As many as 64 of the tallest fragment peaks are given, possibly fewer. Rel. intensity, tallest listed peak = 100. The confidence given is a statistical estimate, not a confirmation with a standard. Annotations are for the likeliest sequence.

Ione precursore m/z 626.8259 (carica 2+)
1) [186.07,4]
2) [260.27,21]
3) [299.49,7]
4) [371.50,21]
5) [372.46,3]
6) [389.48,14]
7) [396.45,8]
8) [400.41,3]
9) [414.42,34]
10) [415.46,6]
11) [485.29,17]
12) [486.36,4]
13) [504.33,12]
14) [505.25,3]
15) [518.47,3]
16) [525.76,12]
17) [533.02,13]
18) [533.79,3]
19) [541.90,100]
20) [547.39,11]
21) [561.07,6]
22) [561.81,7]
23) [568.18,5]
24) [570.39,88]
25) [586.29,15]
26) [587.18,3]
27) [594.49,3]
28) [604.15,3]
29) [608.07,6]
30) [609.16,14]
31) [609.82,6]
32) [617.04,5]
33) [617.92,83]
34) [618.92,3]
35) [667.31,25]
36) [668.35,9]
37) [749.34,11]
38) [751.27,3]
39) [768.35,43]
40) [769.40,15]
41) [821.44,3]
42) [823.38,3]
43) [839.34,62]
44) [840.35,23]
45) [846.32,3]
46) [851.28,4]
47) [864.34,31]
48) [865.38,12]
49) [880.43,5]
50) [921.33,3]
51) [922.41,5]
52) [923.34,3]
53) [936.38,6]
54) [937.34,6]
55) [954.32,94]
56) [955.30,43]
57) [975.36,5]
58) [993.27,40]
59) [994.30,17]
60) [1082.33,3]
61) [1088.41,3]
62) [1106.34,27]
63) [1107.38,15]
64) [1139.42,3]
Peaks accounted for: 260.27 = y2 +IK, 389.48 = y3 +E, 504.33 = y4 +D, 667.31 = y5 +Y, 768.35 = y6 +T, 839.34 = y7 +A, 954.32 = y8 +D, 541.90 = y9(2+) +K, 1139.42 = y10 +G, 570.39 = y10(2+), 414.42 = b4, 485.29 = b5 +A, 586.29 = b6 +T, 749.34 = b7 +Y, 864.34 = b8 +D, 993.27 = b9 +E, 1106.34 = b10 +I, 751.27 = y6-NH3, 821.44 = y7-H2O, 936.38 = y8-H2O, 533.02 = y9-H2O(2+), 568.18 = b6-H2O, 846.32 = b8-H2O, 975.36 = b9-H2O, 1088.41 = b10-H2O, 617.92 = precursor-H2O(2+), 415.46 = b4 isotope, 505.25 = y4 isotope, 587.18 = b6 isotope, 668.35 = y5 isotope, 769.40 = y6 isotope, 840.35 = y7 isotope, 865.38 = b8 isotope, 955.30 = y8 isotope, 994.30 = b9 isotope, 1107.38 = b10 isotope
Best match: LGKDATYDEIK
Conf.: 99%
Alternative assignments: nothing close
Monoisotopic mass: 1251.6347 Da; Error: +2.0 ppm; Bond coverage: 10 of 10; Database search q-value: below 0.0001; From protein: Glyceraldehyde-3-phosphate dehydrogenase (BEMITA_LOCUS8177, M9V879); Position in protein: 246-256; Protein's organism: Bemisia tabaci; Neutral mass: 1251.637 Da; Order not fixed by the main ion series: none

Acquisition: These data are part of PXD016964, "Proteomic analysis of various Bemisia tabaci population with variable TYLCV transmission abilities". This one is from Bemisia tabaci. Conditions of this sample: material: whole adult insects; medium: cotton seedlings. The protease used was trypsin. The spectra were recorded on LTQ Orbitrap Velos. Low-resolution MS/MS; allow 0.5 m/z on fragment masses.